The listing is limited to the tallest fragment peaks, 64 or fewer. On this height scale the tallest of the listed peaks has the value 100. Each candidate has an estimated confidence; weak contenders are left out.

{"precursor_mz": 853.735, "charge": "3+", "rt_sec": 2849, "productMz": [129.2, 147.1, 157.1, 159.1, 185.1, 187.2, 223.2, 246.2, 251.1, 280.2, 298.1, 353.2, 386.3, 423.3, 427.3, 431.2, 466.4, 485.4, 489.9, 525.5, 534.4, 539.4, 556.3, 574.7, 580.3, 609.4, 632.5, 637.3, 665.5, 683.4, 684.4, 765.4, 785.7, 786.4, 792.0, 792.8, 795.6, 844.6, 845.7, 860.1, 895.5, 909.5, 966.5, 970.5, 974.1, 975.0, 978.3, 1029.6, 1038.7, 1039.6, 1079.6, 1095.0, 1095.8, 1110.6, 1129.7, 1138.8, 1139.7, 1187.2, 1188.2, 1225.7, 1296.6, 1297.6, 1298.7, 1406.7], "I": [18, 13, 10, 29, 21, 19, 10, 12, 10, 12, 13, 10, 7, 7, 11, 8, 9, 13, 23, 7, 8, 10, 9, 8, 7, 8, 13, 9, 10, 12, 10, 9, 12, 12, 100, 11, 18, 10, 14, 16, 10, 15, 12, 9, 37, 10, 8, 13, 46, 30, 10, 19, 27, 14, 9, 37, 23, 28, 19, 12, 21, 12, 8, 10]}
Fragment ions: 792.0 -> y23^3, 1038.7 -> y20^2, 974.1 -> y19^2, 1138.8 -> y22^2, 159.1 -> a2, 1187.2 -> y23^2, 1296.6 -> y13, 187.2 -> b2, 1095.0 -> y21^2, 129.2 -> y1-H2O, 795.6 -> y16^2, 860.1 -> y17^2, 909.5 -> y18^2, 1110.6 -> y11, 147.1 -> y1, 1029.6 -> y20-H2O^2, 632.5 -> b12^2, 1297.6 -> y13+i, 1225.7 -> y12, 966.5 -> y9, 895.5 -> y8, 665.5 -> y6, 353.2 -> b4-H2O, 970.5 -> b9, 1129.7 -> y22-H2O^2, 466.4 -> b5-H2O or y14^3, 534.4 -> y5
Sequence: DAPSLEEVEGHVADGSATEMGTTKK (prob. 99%)
Elemental formula: C105H171N29O43S
Theoretical neutral mass: 2558.1806 Da
Explained intensity: 55%
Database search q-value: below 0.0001
Protein's organism: Homo sapiens
Stretches of unproven order: D1-A2, G10-V12, G15-S16, T18-E19, G21-K24

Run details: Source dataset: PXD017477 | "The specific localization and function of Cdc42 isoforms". The sample comes from Homo sapiens. The sample: strain: HEK; material: cell lysate; extract: GFP-Trap immunoprecipitation, on-bead trypsin/LysC digest; time: 2 days after transfection. The peptides result from digestion with trypsin. Acquisition: HCD on Orbitrap Fusion. Expect fragment mass errors of up to 0.5 m/z.